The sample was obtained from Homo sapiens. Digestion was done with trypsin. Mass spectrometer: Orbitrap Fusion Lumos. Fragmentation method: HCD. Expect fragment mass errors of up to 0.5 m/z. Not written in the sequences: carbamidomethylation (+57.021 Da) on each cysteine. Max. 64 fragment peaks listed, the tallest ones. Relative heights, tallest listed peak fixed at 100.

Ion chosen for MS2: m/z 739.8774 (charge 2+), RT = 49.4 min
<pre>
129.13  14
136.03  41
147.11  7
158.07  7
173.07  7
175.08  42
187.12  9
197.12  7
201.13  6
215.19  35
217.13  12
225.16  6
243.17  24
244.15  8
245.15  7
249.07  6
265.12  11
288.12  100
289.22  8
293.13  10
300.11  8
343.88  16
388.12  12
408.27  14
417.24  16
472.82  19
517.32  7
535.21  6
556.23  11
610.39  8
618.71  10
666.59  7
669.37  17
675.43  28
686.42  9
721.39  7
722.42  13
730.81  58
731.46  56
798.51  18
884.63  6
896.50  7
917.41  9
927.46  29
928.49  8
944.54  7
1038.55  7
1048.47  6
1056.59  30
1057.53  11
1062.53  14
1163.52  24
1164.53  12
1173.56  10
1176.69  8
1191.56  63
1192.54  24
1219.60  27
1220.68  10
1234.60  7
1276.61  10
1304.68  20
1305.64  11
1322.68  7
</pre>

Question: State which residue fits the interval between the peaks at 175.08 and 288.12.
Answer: The separation is 113.04, consistent with leucine or isoleucine (L/I) at residue mass 113.08.

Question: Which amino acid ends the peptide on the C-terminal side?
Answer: It is arginine (R).

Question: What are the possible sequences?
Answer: ELYEEELRELR [almost certain, 99%]

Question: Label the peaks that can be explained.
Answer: {"y2": 288.12, "b9": 1191.56, "parent-H2O++": 730.81, "y1": 175.08, "immonium Y": 136.03, "a2": 215.19, "y7-NH3": 927.46, "y10++": 675.43, "y9-NH3": 1219.60, "b2": 243.17, "a9": 1163.52, "b9 isotope": 1192.54, "b10": 1304.68, "y7++": 472.82, "y6-NH3": 798.51, "y5-NH3": 669.37, "y5++": 343.88, "y3": 417.24, "y6++": 408.27, "b8": 1062.53, "b3-H2O": 388.12, "y4-NH3": 556.23, "b10 isotope": 1305.64, "a10": 1276.61, "b9-H2O": 1173.56, "y9-NH3 isotope": 1220.68, "y5": 686.42, "y7-NH3 isotope": 928.49, "y1-NH3": 158.07, "y7": 944.54, "b4-H2O": 517.32, "b2-H2O": 225.16, "b4": 535.21}

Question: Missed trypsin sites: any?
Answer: After R8; 1 in total.

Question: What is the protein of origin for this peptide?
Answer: Desmin (DES, P17661), residues 153 to 163.